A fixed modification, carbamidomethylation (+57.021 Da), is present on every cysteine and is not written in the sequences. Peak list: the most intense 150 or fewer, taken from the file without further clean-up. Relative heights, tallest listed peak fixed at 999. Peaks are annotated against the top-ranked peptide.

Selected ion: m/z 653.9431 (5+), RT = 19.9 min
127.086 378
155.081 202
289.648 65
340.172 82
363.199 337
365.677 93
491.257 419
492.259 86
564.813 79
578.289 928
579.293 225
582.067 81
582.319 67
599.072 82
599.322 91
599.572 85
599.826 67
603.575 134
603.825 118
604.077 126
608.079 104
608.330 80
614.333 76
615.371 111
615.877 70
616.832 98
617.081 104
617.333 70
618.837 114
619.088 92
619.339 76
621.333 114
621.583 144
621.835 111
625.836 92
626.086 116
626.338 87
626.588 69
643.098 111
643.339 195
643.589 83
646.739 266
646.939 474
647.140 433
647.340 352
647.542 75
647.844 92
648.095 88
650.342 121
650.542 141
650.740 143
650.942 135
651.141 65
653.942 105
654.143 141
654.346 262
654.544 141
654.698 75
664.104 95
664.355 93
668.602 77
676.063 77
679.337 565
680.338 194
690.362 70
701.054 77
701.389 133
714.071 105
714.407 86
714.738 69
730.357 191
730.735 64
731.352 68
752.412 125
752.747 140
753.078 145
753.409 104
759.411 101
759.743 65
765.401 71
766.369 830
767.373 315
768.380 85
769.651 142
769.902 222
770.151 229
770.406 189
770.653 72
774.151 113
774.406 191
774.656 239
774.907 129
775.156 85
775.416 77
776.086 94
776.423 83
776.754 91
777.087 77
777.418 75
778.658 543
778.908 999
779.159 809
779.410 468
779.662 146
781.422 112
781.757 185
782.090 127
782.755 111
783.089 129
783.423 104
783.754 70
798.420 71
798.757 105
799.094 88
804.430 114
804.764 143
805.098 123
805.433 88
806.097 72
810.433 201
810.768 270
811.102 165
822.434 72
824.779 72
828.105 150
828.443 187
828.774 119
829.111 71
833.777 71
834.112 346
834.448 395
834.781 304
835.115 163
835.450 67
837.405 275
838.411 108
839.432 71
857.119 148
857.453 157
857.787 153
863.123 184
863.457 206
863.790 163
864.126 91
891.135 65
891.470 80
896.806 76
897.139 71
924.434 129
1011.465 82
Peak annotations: y3 (363.199), y4 (491.257), y5 (578.289), y5++ (289.648), y6 (679.337), y6++ (340.172), y7 (766.369), y8 (837.405), y9 (924.434), y10 (1011.465), b2 (155.081), b11++ (615.371), b19+++ (714.071), b20+++ (752.412), b21+++ (781.422), b22+++ (810.433), b23+++ (834.112), b24+++ (863.123), b25+++ (896.806), a2 (127.086), p-H2O^5 (650.342), p-NH3^5 (650.542), p^5 (653.942), y4 isotope (492.259), y5 isotope (579.293), b11++ isotope (615.877), p-NH3^5 isotope (650.740), p-NH3^5 2nd isotope (650.942), p-NH3^5 3rd isotope (651.141), p^5 isotope (654.143), p^5 2nd isotope (654.346), p^5 3rd isotope (654.544), y6 isotope (680.338), b19+++ isotope (714.407), b19+++ 2nd isotope (714.738), b20+++ isotope (752.747), b20+++ 2nd isotope (753.078), b20+++ 3rd isotope (753.409), y7 isotope (767.373), y7 2nd isotope (768.380), b21+++ isotope (781.757), b21+++ 2nd isotope (782.090), b22+++ isotope (810.768), b22+++ 2nd isotope (811.102), b23+++ isotope (834.448), b23+++ 2nd isotope (834.781), b23+++ 3rd isotope (835.115), y8 isotope (838.411), b24+++ isotope (863.457), b24+++ 2nd isotope (863.790), b24+++ 3rd isotope (864.126), b25+++ isotope (897.139)
Hits:
1) GPPQRPKLNLKPRSTPKEDDSSASTSQSTR, fairly high
Mods: none; Molecular formula: C135H229N45O49; Theoretical neutral mass: 3264.6811 Da; Mass error: -0.6 ppm; Backbone bonds with an ion: 11 of 29; Protein's organism: Homo sapiens; Precursor neutral mass: 3264.679 Da

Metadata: The origin of the sample is Homo sapiens. Experimental condition: strain: HAP1; material: cells; genotype: ADO knockout, transfected with JUNB-FLAG plasmid; health: chronic myelogenous leukemia derived cell line; treatment: non-targeting control siRNA; dose: 25 nM siRNA; medium: IMDM; extract: JUNB-FLAG immunoprecipitation (Flag-Trap), Arg-C digest. Acquisition: HCD on Orbitrap Eclipse.